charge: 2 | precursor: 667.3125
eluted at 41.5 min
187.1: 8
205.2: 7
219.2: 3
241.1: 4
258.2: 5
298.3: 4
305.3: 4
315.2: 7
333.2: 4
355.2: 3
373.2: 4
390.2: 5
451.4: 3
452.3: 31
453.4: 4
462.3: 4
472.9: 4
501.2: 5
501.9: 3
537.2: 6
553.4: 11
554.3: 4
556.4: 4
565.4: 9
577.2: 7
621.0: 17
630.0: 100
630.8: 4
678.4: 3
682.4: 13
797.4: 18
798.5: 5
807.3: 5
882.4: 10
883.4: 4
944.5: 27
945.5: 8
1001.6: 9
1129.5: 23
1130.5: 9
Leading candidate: [+304.2054]-FTEDFGQEG 0.99
Modified residues: an iTRAQ 8-plex tag on the N-terminus; Calculated mass: 1332.6141 Da; Error: -2.7 ppm; Explained intensity: 53%; Bonds covered: 7 of 8; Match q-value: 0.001; Protein: Vacuolar protein sorting 4 homolog B (Vps4b, A0ABK0L781); Residues the ladder does not order: E8-G9
Fragment matches:
187.1	y2-H2O
205.2	y2
315.2	y3-H2O
333.2	y3
373.2	y4-NH3
390.2	y4
452.3	b1
453.4	b1 13C
537.2	y5
553.4	b2
554.3	b2 13C
682.4	b3
797.4	b4
798.5	b4 13C
882.4	y8
883.4	y8 13C
944.5	b5
945.5	b5 13C
1001.6	b6
1129.5	b7
1130.5	b7 13C

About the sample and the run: Sample: Rattus rattus. Conditions of this sample: material: INS-1E insulinoma cells; strain: INS-1E. Digestion of the proteins employed trypsin. Spectra were recorded on LTQ Orbitrap Velos using CID fragmentation. Low-resolution MS/MS; allow 0.5 m/z on fragment masses.